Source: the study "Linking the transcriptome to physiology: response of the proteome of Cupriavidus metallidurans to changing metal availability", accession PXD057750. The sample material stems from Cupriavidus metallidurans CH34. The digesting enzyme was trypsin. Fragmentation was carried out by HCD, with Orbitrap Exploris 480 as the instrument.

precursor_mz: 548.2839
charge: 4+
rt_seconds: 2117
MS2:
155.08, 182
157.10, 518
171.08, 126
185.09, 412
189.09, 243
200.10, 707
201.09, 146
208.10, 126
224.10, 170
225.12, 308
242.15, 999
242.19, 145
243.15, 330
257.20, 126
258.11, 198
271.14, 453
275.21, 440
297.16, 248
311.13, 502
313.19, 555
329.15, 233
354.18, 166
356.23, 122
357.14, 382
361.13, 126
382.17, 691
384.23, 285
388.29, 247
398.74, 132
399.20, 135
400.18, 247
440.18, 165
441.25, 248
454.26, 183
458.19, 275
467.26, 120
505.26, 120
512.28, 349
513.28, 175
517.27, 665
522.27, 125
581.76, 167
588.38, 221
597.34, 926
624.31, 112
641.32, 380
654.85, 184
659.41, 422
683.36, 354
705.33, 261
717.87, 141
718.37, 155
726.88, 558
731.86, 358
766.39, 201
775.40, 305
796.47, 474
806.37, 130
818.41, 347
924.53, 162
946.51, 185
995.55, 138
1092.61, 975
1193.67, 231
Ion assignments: 275.21 y2 +KK, 388.29 y3 +I, 588.38 y5 +AE, 659.41 y6 +A, 796.47 y7 +H, 398.74 y7 2+, 924.53 y8 +Q, 1092.61 y10 +PA, 1193.67 y11 +T, 597.34 y11 2+, 654.85 y12 2+ +N(+0.98), 683.36 y13 2+ +G, 726.88 y14 2+ +S, 775.40 y15 2+ +P, 517.27 y15 3+, 242.15 b2 +LQ, 313.19 b3 +A, 384.23 b4 +A, 441.25 b5 +G, 512.28 b6 +A, 641.32 b7 +E, 257.20 y2-H2O, 454.26 y8-NH3 2+, 717.87 y14-H2O 2+, 766.39 y15-H2O 2+, 225.12 b2-NH3, 624.31 b7-NH3, 356.23 a4, 157.10 internal-PS-CO, 185.09 internal-PS, 200.10 internal-QA, 201.09 internal-AE, 242.19 internal-IK, 258.11 internal-GAE, 271.14 internal-QAA, 297.16 internal-PAQ, 329.15 internal-AGAE, 357.14 internal-PSGN(+0.98), 361.13 internal-SGN(+0.98)T, 458.19 internal-PSGN(+0.98)T, 505.26 internal-PAQHA, 718.37 y14-H2O 2+ 13C
Sequence: LQAAGAEPSGN(+0.98)TPAQHAAEIKK
Assignment confidence: near certain
Other possibilities: none close
Chemical formula: C93H152N28O33
Mass error: -0.5 ppm
Share of listed intensity explained: 74%
From protein: Extra-cytoplasmic Solute Receptor protein (bug, Q1LR19)
Protein positions: 287-308
Organism: Cupriavidus metallidurans
Measured neutral mass: 2189.106 Da
Order not shown by the fragments: L1-Q2, P13-A14, A18-E19